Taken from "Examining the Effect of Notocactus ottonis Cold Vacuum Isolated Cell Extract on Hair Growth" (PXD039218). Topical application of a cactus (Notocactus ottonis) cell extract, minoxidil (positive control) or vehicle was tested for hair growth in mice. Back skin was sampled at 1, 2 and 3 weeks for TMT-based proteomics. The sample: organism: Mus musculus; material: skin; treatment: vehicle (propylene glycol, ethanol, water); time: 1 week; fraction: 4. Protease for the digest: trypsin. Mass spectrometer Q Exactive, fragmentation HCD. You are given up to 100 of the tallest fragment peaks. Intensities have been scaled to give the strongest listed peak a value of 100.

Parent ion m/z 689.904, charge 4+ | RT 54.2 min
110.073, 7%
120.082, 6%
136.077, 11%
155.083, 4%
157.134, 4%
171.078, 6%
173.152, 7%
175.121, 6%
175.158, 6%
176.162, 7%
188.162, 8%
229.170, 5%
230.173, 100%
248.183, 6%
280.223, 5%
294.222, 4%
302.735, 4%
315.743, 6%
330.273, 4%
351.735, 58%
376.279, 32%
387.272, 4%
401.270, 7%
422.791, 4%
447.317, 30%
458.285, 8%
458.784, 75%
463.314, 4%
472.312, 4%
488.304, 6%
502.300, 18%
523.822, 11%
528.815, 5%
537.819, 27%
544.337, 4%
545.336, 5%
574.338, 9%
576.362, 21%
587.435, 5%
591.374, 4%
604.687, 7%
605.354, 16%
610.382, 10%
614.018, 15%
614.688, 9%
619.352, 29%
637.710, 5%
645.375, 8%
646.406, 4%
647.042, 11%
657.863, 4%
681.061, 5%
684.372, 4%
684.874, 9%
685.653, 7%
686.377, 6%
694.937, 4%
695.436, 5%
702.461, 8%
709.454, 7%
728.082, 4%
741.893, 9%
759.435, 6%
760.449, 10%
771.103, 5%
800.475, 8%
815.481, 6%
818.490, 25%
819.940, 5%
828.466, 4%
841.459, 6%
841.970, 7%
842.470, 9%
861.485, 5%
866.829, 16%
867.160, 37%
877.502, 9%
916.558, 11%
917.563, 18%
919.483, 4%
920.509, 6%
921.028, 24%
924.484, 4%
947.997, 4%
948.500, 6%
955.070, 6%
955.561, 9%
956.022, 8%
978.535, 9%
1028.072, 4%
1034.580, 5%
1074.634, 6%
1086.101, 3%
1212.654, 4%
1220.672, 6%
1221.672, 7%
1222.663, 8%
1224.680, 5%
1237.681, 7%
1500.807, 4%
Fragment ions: 376.279 y1 +K[+229.1629] | 447.317 y2 +A | 576.362 y3 +E | 818.490 y5 +EL | 917.563 y6 +V | 694.937 y8++ +NK[+229.1629] | 760.449 y9++ +M | 877.502 y11++ +AY | 921.028 y12++ +S | 978.535 y13++ +D | 1028.072 y14++ +V | 587.435 b1 +[+229.1629]-K[+229.1629] | 294.222 b1++ | 702.461 b2 +D | 351.735 b2++ | 401.270 b3++ +V | 916.558 b4 +D | 458.784 b4++ | 502.300 b5++ +S | 1074.634 b6 +A | 537.819 b6++ | 619.352 b7++ +Y | 684.874 b8++ +M | 741.893 b9++ +N | 614.018 b10+++ +K[+229.1629] | 647.042 b11+++ +V | 1034.580 b12++ +E | 800.475 y5-H2O | 528.815 b6-H2O++ | 1220.672 b7-NH3 | 685.653 prec-NH3++++ | 472.312 internal NK[+229.1629] | 136.077 Imm-Y | 230.173 tag ion | 695.436 y8++ 13C | 1221.672 b7-NH3 13C
Rank 1: [+229.1629]-K[+229.1629]DVDSAYMNK[+229.1629]VELEAK[+229.1629] (confidence 0.99)
PTMs: a TMT 6/10/11-plex tag on the N-terminus, a TMT 6/10/11-plex tag on K1, a TMT 6/10/11-plex tag on K10 and a TMT 6/10/11-plex tag on K16
Formula: C111[13C]16H210N24[15N]4O36S
Calculated mass: 2755.5601 Da
Intensity explained: 60%
Backbone bonds with an ion: 15 of 15
Protein: Keratin, type II cytoskeletal 75 (Krt75, Q8BGZ7)
Protein positions: 259-274
Measured neutral mass: 2755.587 Da